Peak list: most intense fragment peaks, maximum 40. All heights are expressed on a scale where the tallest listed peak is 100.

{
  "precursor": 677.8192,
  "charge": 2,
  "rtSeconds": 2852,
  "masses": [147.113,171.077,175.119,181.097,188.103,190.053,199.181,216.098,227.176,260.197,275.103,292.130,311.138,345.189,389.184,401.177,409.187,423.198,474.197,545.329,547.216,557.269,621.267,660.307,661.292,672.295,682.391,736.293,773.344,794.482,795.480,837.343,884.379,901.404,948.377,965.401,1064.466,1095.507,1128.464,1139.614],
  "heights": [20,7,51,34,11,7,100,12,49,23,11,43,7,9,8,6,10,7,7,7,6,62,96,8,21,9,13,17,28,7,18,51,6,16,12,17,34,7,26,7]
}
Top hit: LIYQTDPDM(ox)SR
Match confidence: confident
Calculated monoisotopic mass: 1353.6235 Da
Precursor mass error: +0.3 ppm
Backbone bonds with an ion: 7 of 10
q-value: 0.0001
Protein: Peptidase M20 dimerisation domain-containing protein (A0A8R2APB7)
Residues: 454-464
Protein's organism: Bombyx mori
Precursor neutral mass: 1353.624 Da
Identified fragments: 199.18 (a2); 621.27 (y5); 557.27 (y5-64); 175.12 (y1); 837.34 (y7); 227.18 (b2); 292.13 (internal-YQ); 1064.47 (y9-64); 773.34 (y7-64); 1128.46 (y9); 965.40 (y8); 736.29 (y6); 901.40 (y8-64); 948.38 (y8-17); 409.19 (y3); 672.30 (y6-64); 345.19 (y3-64); 474.20 (y8-18(2+)); 311.14 (y5(2+))
Likely interfering peptide: NTDTQIHAVDLK (2+), giving 147.11 (y1); 216.10 (b2); 260.20 (y2); 545.33 (y5); 682.39 (y6); 1095.51 (b10); 1139.61 (y10)

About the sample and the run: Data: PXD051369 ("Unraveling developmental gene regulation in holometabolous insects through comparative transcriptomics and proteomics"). The sample derives from Bombyx mori. Sample conditions: material: whole animal; time: pupa, day 3 post-pupation; stage: pupa. The peptides result from digestion with trypsin. Note that the data were acquired on Orbitrap Exploris 480 with HCD fragmentation.